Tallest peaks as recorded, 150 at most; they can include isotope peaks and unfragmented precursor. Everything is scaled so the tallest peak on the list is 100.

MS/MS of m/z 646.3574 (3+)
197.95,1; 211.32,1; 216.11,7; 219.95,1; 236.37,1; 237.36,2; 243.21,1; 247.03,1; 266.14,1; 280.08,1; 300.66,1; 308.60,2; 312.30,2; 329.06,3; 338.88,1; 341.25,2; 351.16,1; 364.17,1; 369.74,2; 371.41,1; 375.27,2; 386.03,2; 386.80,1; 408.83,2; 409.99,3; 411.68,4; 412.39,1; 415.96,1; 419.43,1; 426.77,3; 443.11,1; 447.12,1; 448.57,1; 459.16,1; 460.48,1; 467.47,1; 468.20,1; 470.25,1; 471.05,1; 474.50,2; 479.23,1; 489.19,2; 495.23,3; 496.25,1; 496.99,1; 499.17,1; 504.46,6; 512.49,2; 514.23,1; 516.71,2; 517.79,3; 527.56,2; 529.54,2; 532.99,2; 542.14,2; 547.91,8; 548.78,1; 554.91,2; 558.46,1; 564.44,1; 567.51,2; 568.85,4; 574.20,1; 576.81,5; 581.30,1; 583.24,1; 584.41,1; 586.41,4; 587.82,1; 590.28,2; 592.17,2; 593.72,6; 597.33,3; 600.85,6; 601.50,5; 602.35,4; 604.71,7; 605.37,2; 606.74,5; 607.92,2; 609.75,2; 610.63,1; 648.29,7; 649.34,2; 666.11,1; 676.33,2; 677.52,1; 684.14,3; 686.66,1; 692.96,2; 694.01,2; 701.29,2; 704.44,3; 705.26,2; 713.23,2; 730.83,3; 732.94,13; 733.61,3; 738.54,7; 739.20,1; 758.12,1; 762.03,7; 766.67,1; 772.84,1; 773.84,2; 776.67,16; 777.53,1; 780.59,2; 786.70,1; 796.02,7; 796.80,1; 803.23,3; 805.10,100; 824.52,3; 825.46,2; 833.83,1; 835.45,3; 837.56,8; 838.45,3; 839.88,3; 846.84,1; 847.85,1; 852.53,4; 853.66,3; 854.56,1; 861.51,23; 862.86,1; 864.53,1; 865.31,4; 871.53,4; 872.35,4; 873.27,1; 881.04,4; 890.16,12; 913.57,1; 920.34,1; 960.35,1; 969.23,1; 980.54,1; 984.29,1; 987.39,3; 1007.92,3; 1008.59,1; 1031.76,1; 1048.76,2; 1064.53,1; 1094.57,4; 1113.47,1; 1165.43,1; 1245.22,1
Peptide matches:
1. (cam)-TGIGSGLSLSGIVHPELSR (favoured, 80%)
Measured neutral mass: 1936.050 Da
Peaks accounted for:
805.10 y16^2
861.51 y17^2
776.67 y15^2
732.94 y14^2
890.16 y18^2
837.56 y7
547.91 y10^2
738.54 y6
604.71 y11^2
216.11 b2
601.50 y5
1094.57 y10
375.27 y3

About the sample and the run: The sample originates from Mus musculus. The study maps proteins that bind the cardiac ryanodine receptor RyR2 in mouse ventricles and asks how phosphorylation at serine 2814 changes these interactions. Wild-type ventricular lysates were pulled down with anti-RyR2 antibody, IgG isotype control or beads only. Parallel anti-RyR2 pull-downs were done from wild-type, S2814A (non-phosphorylatable) and S2814D (phosphomimetic) knock-in mice. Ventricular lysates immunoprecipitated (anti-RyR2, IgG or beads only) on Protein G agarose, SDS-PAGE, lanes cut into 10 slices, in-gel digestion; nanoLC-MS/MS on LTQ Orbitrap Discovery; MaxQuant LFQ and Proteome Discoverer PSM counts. Recorded for this sample: material: heart ventricle lysate. The enzyme used for digestion was trypsin. Setup: LTQ Orbitrap Discovery, CID. Expect fragment mass errors of up to 0.5 m/z.